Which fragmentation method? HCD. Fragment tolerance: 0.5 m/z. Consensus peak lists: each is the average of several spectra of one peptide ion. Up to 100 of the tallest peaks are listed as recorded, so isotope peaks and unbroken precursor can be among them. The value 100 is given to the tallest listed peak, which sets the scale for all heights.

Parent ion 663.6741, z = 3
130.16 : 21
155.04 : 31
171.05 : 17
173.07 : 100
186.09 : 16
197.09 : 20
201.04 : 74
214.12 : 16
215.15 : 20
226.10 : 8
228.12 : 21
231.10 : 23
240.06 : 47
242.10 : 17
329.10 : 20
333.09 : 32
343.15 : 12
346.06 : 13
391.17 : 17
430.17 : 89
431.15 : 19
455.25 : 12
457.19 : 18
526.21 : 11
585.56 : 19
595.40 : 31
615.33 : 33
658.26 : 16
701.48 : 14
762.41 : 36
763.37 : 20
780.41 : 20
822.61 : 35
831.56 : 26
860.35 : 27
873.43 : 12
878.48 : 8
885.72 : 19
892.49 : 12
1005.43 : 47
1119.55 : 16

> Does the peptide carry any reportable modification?
No reportable modification.

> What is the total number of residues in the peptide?
The peptide has 17 residues.

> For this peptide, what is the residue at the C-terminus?
Lysine [K].

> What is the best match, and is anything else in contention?
AEQQLTEALNEFGKPWK
How sure: firm

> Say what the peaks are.
333.09,y2 +WK
430.17,y3 +P
615.33,y5 +GK
762.41,y6 +F
1005.43,y8 +NE
595.40,y10++ +AL
201.04,b2 +AE
329.10,b3 +Q
457.19,b4 +Q
780.41,b14++
873.43,y7-H2O
701.48,y12-H2O++
173.07,a2
431.15,y3 iso1
763.37,y6 iso1

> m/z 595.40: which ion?
m/z 595.40, ion y10++, the last 10 residues (ALNEFGKPWK), charge 2+.

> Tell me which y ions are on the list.
y2, y3, y5, y6, y8 and y10.

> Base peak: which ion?
The annotation at m/z 173.07 is a2, which stands for the first 2 residues (AE), charge 1+, minus CO.

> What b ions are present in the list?
b2, b3, b4 and b14.